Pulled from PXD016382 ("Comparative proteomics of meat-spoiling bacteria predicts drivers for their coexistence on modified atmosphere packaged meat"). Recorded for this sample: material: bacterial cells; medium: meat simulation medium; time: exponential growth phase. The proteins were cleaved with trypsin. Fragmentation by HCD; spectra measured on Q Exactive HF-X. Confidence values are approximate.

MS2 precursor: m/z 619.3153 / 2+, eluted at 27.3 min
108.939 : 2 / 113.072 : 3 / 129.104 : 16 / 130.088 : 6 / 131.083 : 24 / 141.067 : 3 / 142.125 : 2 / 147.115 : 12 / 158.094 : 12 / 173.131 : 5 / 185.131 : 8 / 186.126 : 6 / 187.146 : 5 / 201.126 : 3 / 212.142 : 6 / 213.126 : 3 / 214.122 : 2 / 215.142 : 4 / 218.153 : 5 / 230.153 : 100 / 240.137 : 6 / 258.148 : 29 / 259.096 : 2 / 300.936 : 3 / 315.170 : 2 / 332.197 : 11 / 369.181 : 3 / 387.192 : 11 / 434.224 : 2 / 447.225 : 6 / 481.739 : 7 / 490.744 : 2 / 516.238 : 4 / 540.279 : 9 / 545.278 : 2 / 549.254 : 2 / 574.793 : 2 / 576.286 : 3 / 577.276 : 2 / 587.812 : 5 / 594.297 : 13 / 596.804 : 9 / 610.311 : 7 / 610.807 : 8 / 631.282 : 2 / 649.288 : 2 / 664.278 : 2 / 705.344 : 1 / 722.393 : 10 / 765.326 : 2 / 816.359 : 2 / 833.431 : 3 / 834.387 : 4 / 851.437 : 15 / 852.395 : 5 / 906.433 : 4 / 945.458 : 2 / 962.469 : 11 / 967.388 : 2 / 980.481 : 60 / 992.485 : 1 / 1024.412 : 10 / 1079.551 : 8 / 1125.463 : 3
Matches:
1. [Carbamidomethyl]-TVEEKFDNAK, probability 0.85
2. none of these, probability 0.15
Modified residues: carbamidomethylation on the N-terminus | Chemical formula: C53H84N14O20 | Calculated monoisotopic mass: 1236.5986 Da | Error: +14.1 ppm | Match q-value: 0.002 | Neutral mass: 1236.616 Da | Residues whose order the peaks leave open: none
Assigned peaks:
108.939 : 2 [unassigned] / 113.072 : 3 [unassigned] / 129.104 : 16 [y1-H2O] / 130.088 : 6 [y1-NH3] / 131.083 : 24 [a1] / 141.067 : 3 [unassigned] / 142.125 : 2 [unassigned] / 147.115 : 12 [y1] / 158.094 : 12 [unassigned] / 173.131 : 5 [unassigned] / 185.131 : 8 [unassigned] / 186.126 : 6 [unassigned] / 187.146 : 5 [unassigned] / 201.126 : 3 [y2-NH3] / 212.142 : 6 [unassigned] / 213.126 : 3 [unassigned] / 214.122 : 2 [unassigned] / 215.142 : 4 [unassigned] / 218.153 : 5 [y2] / 230.153 : 100 [a2] / 240.137 : 6 [b2-H2O] / 258.148 : 29 [b2] / 259.096 : 2 [EE internal] / 300.936 : 3 [unassigned] / 315.170 : 2 [y3-NH3] / 332.197 : 11 [y3] / 369.181 : 3 [b3-H2O] / 387.192 : 11 [b3] / 434.224 : 2 [unassigned] / 447.225 : 6 [y4] / 481.739 : 7 [y8-H2O^2] / 490.744 : 2 [y8^2] / 516.238 : 4 [b4] / 540.279 : 9 [y9^2] / 545.278 : 2 [unassigned] / 549.254 : 2 [unassigned] / 574.793 : 2 [unassigned] / 576.286 : 3 [y5-H2O] / 577.276 : 2 [unassigned] / 587.812 : 5 [unassigned] / 594.297 : 13 [y5] / 596.804 : 9 [unassigned] / 610.311 : 7 [precursor-H2O^2] / 610.807 : 8 [precursor-NH3^2] / 631.282 : 2 [unassigned] / 649.288 : 2 [unassigned] / 664.278 : 2 [unassigned] / 705.344 : 1 [unassigned] / 722.393 : 10 [y6] / 765.326 : 2 [unassigned] / 816.359 : 2 [unassigned] / 833.431 : 3 [y7-H2O] / 834.387 : 4 [unassigned] / 851.437 : 15 [y7] / 852.395 : 5 [unassigned] / 906.433 : 4 [b7] / 945.458 : 2 [unassigned] / 962.469 : 11 [y8-H2O] / 967.388 : 2 [unassigned] / 980.481 : 60 [y8] / 992.485 : 1 [unassigned] / 1024.412 : 10 [unassigned] / 1079.551 : 8 [y9] / 1125.463 : 3 [unassigned]